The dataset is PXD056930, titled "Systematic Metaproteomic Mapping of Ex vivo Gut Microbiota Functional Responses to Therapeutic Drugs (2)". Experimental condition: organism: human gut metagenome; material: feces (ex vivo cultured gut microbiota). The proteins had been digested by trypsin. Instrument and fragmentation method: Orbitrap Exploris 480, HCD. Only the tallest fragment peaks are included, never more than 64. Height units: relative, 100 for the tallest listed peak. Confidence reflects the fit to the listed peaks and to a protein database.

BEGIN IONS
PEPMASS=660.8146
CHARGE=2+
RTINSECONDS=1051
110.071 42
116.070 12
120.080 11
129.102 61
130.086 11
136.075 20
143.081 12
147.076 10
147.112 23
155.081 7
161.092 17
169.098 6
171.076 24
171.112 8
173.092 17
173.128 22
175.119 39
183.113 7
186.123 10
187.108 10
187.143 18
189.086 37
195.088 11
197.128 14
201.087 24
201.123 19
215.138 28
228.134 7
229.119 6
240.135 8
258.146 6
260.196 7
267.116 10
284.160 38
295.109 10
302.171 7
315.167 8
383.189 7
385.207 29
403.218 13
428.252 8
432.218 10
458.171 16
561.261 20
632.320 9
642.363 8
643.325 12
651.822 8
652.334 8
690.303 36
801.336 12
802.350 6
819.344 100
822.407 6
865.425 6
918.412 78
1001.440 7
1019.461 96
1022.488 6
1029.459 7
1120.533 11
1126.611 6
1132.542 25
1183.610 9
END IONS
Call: STLTVEEEQER
Confidence: 99%
Elemental formula: C53H89N15O24
Calculated mass: 1319.6205 Da
Explained intensity: 59%
Bonds covered: 8 of 10
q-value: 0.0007
Precursor neutral mass: 1319.615 Da
Peak labels:
161.09: a2
171.08: b2-H2O
173.13: int TV-CO
175.12: y1
183.11: int TV-H2O
187.14: int TL-CO
189.09: b2
197.13: int TL-H2O
201.12: int TV
215.14: int TL
229.12: int VE
284.16: b3-H2O
302.17: b3
385.21: b4-H2O
403.22: b4
432.22: y3
561.26: y4
690.30: y5
801.34: y6-H2O
819.34: y6
918.41: y7
1019.46: y8
1132.54: y9